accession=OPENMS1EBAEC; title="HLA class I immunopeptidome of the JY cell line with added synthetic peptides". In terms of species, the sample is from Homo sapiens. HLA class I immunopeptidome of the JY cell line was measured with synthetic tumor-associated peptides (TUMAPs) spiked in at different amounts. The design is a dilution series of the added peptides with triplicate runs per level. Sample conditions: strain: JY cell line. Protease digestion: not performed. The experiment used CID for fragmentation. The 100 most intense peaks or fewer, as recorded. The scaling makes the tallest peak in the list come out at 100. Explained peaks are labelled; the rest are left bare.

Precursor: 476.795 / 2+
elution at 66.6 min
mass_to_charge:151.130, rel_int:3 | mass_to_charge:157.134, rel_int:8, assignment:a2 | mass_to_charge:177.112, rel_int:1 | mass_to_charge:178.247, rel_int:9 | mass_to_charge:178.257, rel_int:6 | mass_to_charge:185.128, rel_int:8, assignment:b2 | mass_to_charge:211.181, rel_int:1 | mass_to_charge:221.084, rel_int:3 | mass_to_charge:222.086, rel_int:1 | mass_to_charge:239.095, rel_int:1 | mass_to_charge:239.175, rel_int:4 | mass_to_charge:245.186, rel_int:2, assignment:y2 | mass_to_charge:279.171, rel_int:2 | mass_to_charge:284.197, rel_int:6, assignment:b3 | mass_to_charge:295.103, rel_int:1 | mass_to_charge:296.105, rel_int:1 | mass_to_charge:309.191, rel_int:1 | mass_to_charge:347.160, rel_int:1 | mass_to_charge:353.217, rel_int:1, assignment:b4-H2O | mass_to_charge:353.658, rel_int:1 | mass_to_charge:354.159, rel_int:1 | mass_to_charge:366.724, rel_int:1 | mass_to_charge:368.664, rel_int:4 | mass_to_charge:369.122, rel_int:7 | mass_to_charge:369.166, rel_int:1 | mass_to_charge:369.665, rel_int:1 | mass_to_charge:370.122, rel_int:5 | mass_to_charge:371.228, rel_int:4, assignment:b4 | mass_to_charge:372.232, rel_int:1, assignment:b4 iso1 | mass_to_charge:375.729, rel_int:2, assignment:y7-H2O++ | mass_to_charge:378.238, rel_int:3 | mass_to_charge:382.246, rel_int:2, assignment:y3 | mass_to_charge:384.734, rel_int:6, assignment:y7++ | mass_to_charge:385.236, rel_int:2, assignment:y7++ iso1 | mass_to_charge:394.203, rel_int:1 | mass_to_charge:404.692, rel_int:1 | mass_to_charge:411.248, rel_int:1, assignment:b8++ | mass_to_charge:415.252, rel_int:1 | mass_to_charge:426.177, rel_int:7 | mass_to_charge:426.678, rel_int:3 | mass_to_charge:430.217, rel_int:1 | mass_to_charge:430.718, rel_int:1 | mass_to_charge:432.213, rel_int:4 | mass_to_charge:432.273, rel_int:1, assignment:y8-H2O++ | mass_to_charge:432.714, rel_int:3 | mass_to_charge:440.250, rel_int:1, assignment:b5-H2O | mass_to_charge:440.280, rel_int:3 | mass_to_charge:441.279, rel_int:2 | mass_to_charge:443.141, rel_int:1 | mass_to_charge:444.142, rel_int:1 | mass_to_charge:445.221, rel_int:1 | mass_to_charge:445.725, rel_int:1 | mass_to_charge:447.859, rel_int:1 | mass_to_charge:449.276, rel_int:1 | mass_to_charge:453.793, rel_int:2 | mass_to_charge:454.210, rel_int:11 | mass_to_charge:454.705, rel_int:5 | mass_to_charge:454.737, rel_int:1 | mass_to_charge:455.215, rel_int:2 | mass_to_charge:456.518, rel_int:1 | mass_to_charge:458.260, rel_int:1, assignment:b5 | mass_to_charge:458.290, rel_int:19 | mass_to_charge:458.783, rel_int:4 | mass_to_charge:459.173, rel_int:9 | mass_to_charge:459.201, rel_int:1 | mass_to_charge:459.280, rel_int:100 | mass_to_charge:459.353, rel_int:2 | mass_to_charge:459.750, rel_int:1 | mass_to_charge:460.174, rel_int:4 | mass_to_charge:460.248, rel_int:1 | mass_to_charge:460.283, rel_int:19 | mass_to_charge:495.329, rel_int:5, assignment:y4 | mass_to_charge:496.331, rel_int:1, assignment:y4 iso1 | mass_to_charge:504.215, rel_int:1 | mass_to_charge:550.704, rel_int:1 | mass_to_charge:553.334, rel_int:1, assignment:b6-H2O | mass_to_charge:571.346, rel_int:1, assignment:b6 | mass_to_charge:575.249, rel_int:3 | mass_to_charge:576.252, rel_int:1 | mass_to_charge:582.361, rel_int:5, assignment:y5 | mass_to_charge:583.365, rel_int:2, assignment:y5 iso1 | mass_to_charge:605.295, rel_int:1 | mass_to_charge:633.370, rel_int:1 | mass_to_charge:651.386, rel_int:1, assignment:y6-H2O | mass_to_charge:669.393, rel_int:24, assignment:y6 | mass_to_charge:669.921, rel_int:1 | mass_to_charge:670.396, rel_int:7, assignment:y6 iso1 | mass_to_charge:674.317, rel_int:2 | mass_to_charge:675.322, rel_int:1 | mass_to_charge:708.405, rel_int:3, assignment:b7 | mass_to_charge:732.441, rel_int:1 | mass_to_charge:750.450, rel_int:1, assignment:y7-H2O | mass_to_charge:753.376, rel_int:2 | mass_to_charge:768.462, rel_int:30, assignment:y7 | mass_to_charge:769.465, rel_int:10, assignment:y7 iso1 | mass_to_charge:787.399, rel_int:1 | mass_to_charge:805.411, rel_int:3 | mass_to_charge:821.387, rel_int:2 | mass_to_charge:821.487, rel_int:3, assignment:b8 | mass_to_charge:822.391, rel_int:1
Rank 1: ALVSSLHLL [high, 99%]
Modifications: none; Theoretical neutral mass: 951.5753 Da; Matched intensity: 33%; Cleavages seen: 7 of 8; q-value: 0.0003; From protein: Coatomer subunit gamma-1 (COPG1, Q9Y678); Position in protein: 159-167; Organism: Homo sapiens; Order taken from the database: A1-L2